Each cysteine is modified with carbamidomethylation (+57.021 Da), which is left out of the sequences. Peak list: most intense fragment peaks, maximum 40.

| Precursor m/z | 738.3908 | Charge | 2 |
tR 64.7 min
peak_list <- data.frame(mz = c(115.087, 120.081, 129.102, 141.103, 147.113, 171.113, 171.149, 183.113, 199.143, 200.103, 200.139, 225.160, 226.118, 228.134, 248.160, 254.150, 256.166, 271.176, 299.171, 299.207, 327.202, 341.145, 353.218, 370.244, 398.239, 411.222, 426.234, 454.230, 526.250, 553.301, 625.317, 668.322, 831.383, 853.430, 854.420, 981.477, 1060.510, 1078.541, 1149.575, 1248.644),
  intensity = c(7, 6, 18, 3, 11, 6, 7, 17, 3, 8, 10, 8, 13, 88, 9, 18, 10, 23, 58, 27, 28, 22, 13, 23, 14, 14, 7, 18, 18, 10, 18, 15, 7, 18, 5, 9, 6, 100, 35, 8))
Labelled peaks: 147.113 (y1 +K), 248.160 (y2 +T), 411.222 (y3 +Y), 526.250 (y4 +D), 625.317 (y5 +V), 853.430 (y7 +DI), 1078.541 (y9 +PQ), 1149.575 (y10 +A), 1248.644 (y11 +V), 228.134 (b3 +AGV), 327.202 (b4 +V), 398.239 (b5 +A), 129.102 (y1-H2O), 200.139 (a3), 299.207 (a4), 370.244 (a5), 171.113 (internal VA), 171.149 (internal VV-CO), 199.143 (internal VV), 226.118 (internal PQ), 256.166 (internal GVV), 341.145 (internal PQD), 454.230 (internal PQDI), 553.301 (internal PQDIV), 668.322 (internal PQDIVD)
Call: AGVVAPQDIVDYTK - almost certain, 99%
Mods: none; Error: +0.2 ppm; Bonds covered: 9 of 13; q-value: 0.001; Neutral mass: 1474.767 Da; Specificity: one end was not made by the enzyme; Residues whose order the peaks leave open: A1-V3, P6-Q7, D8-I9

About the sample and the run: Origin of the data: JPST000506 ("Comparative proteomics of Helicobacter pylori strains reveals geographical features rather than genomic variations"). The sample: organism: Helicobacter pylori. Protein cleavage by trypsin.